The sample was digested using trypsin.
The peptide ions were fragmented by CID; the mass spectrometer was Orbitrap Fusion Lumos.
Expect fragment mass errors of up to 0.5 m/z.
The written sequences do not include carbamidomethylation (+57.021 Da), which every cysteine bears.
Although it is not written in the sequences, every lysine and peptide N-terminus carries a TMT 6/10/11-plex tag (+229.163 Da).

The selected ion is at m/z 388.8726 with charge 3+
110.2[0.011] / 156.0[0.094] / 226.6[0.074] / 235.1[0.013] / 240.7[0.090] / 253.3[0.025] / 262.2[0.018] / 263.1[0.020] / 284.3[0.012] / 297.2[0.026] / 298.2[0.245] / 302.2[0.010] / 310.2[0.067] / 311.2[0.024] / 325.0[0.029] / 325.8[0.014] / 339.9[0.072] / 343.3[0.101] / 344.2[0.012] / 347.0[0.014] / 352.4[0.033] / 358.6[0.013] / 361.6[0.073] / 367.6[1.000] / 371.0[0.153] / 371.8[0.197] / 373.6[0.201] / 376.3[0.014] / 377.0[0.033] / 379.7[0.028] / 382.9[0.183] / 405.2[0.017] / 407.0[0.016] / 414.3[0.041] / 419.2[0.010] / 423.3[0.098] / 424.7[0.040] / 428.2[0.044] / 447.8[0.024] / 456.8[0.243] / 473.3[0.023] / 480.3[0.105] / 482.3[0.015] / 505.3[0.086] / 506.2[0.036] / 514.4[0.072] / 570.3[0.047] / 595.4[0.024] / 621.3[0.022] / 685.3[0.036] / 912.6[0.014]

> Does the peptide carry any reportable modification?
Yep: oxidation on M4.

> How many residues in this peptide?
The peptide has 8 residues.

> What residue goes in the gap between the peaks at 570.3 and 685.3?
The observed gap, 115.0, agrees with the residue mass of aspartate (D), 115.0.

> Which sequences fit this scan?
1) LHDM[Oxidation]LGPH	0.99

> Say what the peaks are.
y1: 156.0
b2^2+: 240.7
y2: 253.3
b3^2+: 298.2
y3: 310.2
b1 or y6^2+: 343.3
b4^2+: 371.8
parent-H2O^3+: 382.9
y4: 423.3
b5^2+: 428.2
b6-H2O^2+: 447.8
b6^2+: 456.8
b2: 480.3
b7^2+: 505.3
y5: 570.3
b3: 595.4
y6: 685.3
b6: 912.6

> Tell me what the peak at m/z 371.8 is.
The annotation at m/z 371.8 is b4^2+, which stands for the first 4 residues (LHDM), charge 2+.

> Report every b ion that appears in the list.
b2, b3, b4, b5, b6 and b7.

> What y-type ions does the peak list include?
y1, y2, y3, y4, y5 and y6.